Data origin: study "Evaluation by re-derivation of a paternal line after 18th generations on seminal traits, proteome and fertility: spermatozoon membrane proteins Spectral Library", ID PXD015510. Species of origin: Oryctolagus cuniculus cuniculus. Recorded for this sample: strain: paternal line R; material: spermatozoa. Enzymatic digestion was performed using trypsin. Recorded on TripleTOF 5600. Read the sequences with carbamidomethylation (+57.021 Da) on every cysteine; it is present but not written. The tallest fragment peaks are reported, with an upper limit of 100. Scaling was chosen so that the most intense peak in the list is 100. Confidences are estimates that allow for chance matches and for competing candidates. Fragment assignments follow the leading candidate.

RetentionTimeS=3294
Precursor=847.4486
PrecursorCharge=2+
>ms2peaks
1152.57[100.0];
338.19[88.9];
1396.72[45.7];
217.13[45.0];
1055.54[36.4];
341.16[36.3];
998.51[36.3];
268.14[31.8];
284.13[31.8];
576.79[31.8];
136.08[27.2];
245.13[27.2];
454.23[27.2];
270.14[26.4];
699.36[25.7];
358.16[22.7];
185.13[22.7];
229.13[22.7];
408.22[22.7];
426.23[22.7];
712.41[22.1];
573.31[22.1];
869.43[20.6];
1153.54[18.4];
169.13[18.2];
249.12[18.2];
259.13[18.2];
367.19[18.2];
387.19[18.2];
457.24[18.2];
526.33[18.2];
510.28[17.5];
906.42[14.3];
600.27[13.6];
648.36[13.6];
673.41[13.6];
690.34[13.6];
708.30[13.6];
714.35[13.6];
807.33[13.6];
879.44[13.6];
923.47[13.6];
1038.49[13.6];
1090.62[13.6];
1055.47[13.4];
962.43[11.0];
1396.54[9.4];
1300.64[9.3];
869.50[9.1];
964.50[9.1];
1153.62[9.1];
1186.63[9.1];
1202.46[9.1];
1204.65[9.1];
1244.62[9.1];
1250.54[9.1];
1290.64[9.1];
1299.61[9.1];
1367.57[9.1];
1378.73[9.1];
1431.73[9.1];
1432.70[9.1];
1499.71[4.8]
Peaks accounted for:
1152.57  y10
338.19  y2
998.51  y8
576.79  y10²⁺
454.23  internal PGEGL
699.36  y5
185.13  b2
426.23  y7-H2O²⁺
600.27  y4
690.34  y12-NH3²⁺
1038.49  y9-NH3
Sequence: LALPFPGEGLVFDYR
Confidence: good, 90%
Modified residues: none | Monoisotopic mass: 1692.8875 Da | Precursor error: -2.9 ppm | Matched intensity: 31% | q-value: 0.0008 | Protein: Dynein axonemal heavy chain 1 (DNAH1, G1SU35) | Position in protein: 2131-2145 | Measured neutral mass: 1692.883 Da | Stretches of unproven order: L1-A2, L3-F5, P6-G7, E8-L10, F12-D13, Y14-R15